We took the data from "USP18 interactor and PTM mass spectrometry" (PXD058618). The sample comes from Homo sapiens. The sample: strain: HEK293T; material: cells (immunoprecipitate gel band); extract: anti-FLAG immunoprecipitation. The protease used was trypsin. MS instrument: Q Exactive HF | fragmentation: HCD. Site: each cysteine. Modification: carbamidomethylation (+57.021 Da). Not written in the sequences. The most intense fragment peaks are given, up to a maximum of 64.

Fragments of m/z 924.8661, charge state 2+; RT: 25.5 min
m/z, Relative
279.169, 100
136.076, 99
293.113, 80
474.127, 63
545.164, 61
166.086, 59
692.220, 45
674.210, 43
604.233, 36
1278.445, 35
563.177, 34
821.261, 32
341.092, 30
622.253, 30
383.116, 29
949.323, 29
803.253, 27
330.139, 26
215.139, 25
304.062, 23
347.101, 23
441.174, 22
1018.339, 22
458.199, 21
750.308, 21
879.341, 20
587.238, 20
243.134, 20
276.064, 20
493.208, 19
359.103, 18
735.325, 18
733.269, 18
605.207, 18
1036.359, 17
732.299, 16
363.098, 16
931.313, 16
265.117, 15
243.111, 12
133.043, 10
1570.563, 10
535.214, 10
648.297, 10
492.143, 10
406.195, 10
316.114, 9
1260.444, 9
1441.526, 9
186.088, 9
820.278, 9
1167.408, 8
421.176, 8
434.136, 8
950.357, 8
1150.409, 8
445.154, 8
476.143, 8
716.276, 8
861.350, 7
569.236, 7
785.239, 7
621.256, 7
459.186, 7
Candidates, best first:
1. ESCDAEEQSGGQYELF (prob. 99%)
Mods: only the fixed ones
Theoretical neutral mass: 1847.7156 Da
Mass error: +1.1 ppm
Source protein: Ubl carboxyl-terminal hydrolase 18 (USP18, Q9UMW8)
Measured neutral mass: 1847.718 Da
Order taken from the database: E1-D4
Peak annotations:
* 166.086 = y1 +F
* 279.169 = y2 +L
* 492.143 = b4
* 563.177 = b5 +A
* 692.220 = b6 +E
* 821.261 = b7 +E
* 949.323 = b8 +Q
* 1036.359 = b9 +S
* 1150.409 = b11 +GG
* 1278.445 = b12 +Q
* 1441.526 = b13 +Y
* 1570.563 = b14 +E
* 359.103 = b3-H2O
* 474.127 = b4-H2O
* 545.164 = b5-H2O
* 674.210 = b6-H2O
* 803.253 = b7-H2O
* 931.313 = b8-H2O
* 1018.339 = b9-H2O
* 1260.444 = b12-H2O
* 186.088 = int. GQ
* 215.139 = int. EL-CO
* 243.111 = int. GGQ
* 243.134 = int. EL
* 265.117 = int. YE-CO
* 276.064 = int. CD
* 293.113 = int. YE
* 316.114 = int. DAE
* 330.139 = int. QSGG
* 347.101 = int. CDA
* 363.098 = int. SCD
* 406.195 = int. YEL
* 421.176 = int. QYE
* 434.136 = int. SCDA
* 445.154 = int. DAEE
* 476.143 = int. CDAE
* 133.043 = immonium C(cam)
* 136.076 = immonium Y